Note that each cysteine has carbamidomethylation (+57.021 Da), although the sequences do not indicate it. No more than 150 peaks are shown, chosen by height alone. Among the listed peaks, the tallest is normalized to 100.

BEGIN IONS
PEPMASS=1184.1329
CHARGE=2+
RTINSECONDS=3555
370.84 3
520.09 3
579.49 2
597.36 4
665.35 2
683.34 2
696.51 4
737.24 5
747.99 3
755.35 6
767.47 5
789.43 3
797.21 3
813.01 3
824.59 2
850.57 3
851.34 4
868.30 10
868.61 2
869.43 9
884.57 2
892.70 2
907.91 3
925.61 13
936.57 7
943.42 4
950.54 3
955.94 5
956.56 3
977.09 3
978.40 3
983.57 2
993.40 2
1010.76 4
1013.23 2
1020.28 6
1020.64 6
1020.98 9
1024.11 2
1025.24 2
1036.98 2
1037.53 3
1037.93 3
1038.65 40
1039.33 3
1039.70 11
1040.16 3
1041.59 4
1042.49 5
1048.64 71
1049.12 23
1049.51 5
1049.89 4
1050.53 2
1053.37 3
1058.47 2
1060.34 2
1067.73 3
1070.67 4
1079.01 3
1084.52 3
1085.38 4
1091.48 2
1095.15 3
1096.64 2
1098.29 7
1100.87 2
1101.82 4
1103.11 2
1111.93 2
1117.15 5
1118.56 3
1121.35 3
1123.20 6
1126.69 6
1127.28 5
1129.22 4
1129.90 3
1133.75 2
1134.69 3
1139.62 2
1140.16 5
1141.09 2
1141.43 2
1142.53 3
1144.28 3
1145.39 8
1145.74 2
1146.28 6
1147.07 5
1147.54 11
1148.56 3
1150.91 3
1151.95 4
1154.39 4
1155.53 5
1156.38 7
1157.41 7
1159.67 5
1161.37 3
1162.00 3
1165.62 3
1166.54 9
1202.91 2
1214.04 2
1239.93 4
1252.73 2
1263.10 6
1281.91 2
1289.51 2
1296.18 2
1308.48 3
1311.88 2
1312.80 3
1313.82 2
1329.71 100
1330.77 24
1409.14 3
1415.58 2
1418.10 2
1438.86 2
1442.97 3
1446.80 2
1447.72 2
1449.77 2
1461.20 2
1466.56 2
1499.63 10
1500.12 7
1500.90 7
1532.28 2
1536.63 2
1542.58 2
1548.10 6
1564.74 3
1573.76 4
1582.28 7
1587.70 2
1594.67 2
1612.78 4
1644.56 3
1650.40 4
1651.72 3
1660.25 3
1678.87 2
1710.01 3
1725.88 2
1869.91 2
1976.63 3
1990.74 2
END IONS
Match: TAVPEGSLIGIPGSNQGSNNLTLK
How sure: very likely, 90%
PTMs: none
Precursor mass error: +3.0 ppm
Share of listed intensity explained: 36%
Observed mass: 2366.251 Da
Order not shown by the fragments: T1-V3, P4-S7, P12-G17, S18-K24
Fragment matches: {"755.35": "b(8)", "789.43": "y(7)", "850.57": "b(9)-H2O", "868.30": "b(9)", "925.61": "b(10)", "956.56": "y(9)-H2O", "1020.64": "b(11)-H2O", "1038.65": "b(11)", "1048.64": "y(21)²⁺", "1329.71": "y(13)", "1330.77": "y(13) iso1", "1499.63": "y(15)", "1725.88": "y(17)"}

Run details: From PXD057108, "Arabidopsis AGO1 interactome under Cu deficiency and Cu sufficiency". Taxon: Arabidopsis thaliana. Conditions of this sample: strain: Col-0; material: seedlings; time: 12 days growth; extract: Strep-Tactin affinity purification of TST-AGO1 complexes. Proteins were cut into peptides with trypsin. Instrument: Orbitrap Fusion; fragmentation: CID. Fragments were measured at unit resolution, so match them within 0.5 m/z.